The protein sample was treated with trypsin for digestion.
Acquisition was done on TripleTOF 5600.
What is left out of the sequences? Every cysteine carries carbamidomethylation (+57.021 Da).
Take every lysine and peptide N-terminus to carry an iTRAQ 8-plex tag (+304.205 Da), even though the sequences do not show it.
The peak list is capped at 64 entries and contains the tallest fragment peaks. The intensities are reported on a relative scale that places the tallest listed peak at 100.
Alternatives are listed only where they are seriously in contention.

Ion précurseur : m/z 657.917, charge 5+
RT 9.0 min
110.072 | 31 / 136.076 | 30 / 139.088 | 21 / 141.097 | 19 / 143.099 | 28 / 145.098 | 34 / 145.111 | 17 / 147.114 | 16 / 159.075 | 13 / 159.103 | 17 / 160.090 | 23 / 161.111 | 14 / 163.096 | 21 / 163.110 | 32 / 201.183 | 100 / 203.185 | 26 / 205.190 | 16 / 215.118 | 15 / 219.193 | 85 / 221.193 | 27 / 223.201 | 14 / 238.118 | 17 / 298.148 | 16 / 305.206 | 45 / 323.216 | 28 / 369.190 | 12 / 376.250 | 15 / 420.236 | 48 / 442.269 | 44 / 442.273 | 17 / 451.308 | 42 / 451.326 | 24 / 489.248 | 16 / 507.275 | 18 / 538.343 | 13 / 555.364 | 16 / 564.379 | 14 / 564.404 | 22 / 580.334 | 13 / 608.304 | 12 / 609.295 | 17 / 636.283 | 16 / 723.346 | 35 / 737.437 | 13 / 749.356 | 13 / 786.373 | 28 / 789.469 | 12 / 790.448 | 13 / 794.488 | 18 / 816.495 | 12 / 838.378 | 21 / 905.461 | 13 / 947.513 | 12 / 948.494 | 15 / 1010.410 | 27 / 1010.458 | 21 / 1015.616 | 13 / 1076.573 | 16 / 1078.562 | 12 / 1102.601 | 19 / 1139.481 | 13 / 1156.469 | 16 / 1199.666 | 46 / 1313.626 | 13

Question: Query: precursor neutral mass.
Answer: The calculation (m/z − 1.00728) × 5 returns 3284.549 Da.

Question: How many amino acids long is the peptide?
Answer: Residues: 23.

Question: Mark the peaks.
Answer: {"110.072": "Imm-H", "420.236": "b1", "451.326": "y1", "489.248": "b2-H2O", "507.275": "b2", "564.404": "y2", "580.334": "a3", "608.304": "b3", "723.346": "b4", "786.373": "b9(2+)", "838.378": "b5", "1010.410": "b7", "1015.616": "y7", "1102.601": "y8", "1139.481": "b8", "1199.666": "y9"}

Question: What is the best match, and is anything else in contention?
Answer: DSTDN[+0.9840]GDEKVESAEPSAEGGHLK
Conf.: firm, 98%

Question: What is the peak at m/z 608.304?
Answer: The ion at m/z 608.304 is b3, corresponding to the first 3 residues (DST), charge 1+.

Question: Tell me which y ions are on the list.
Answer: y1, y2, y7, y8 and y9.

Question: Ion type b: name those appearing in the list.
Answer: b1, b2, b3, b4, b5, b7, b8 and b9.

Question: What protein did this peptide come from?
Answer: RanBD1 domain-containing protein (Ahy_A07g037366, A0A445CIJ3), residues 202 to 224.